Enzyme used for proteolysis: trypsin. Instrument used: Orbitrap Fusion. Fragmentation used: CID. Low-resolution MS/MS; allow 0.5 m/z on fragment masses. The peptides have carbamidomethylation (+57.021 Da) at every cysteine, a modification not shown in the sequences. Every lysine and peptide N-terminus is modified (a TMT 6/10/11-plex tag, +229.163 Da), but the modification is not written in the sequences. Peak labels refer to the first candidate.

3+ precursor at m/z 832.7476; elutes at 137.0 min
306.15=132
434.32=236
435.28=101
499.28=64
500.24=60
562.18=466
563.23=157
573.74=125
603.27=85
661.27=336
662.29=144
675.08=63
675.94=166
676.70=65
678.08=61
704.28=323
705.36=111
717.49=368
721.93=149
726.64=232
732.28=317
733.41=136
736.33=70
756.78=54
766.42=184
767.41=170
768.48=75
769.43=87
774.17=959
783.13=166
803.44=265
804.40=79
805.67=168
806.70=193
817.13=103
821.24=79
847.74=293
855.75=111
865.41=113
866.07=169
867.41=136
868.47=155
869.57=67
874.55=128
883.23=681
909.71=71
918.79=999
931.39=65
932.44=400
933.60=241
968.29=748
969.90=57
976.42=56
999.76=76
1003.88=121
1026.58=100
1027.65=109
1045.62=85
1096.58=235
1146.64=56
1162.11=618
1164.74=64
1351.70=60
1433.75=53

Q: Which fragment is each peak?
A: y2 306.15, y4 562.18, y5 661.27, y6 732.28, y7 803.44, y8 932.44, y9 1045.62, y10++ 573.74, b4 603.27, b5 704.28, b11++ 675.94, b12++ 726.64, b13++ 783.13, b15++ 883.23, b16++ 918.79, b17++ 968.29, b12-H2O++ 717.49, y4 isotope 563.23, y5 isotope 662.29, b5 isotope 705.36, y6 isotope 733.41, y7 isotope 804.40, y8 isotope 933.60

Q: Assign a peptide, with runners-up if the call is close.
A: SASQTPESFDATIEAAVQQMR
ID confidence: probable, 85%
Could also be: none

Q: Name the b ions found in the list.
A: b4, b5, b11, b12, b13, b15, b16 and b17.

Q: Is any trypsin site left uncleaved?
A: Zero.

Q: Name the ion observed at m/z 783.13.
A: For m/z 783.13, the assignment is b13++: the first 13 residues (SASQTPESFDATI), charge 2+.